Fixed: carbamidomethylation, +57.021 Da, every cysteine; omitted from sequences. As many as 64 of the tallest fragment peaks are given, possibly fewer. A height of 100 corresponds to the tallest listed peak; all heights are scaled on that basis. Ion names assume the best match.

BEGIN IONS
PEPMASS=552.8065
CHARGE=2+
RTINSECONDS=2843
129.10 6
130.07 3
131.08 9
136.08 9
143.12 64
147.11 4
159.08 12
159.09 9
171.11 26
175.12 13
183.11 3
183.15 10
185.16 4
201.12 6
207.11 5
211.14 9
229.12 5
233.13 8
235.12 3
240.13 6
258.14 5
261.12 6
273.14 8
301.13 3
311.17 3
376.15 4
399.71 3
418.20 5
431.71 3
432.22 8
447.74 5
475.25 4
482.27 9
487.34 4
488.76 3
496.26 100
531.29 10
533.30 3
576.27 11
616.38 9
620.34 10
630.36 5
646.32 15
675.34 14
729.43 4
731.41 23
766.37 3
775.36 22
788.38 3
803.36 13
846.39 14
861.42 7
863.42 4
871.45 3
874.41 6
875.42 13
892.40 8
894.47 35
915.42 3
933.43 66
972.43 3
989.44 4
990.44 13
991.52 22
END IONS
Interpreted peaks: y1 +K = 147.11; y4 +AIR = 487.34; y5 +E = 616.38; y6 +D = 731.41; y7 +Y = 894.47; y7(2+) = 447.74; y8 +P = 991.52; y8(2+) = 496.26; b2 +IP = 211.14; y1-18 = 129.10; a2 = 183.15; int. PYD = 376.15; immonium Y = 136.08
Call: IPYDEAIRK
Probability correct: 0.99
Also possible: -
Modified residues: none | Mass error: +0.8 ppm | Intensity explained: 33% | Cleavages seen: 6 of 8 | Observed mass: 1103.598 Da
Another precursor seems to contribute: AVSAEDLQDR (2+), giving b2 = 171.11; y1 = 175.12; b3 = 258.14; y3 = 418.20; y4 = 531.29; y5 = 646.32; y6 = 775.36; y7 = 846.39; y8 = 933.43

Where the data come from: The enzyme used for digestion was trypsin. The instrument in this experiment was Orbitrap Exploris 480; ions were fragmented by HCD.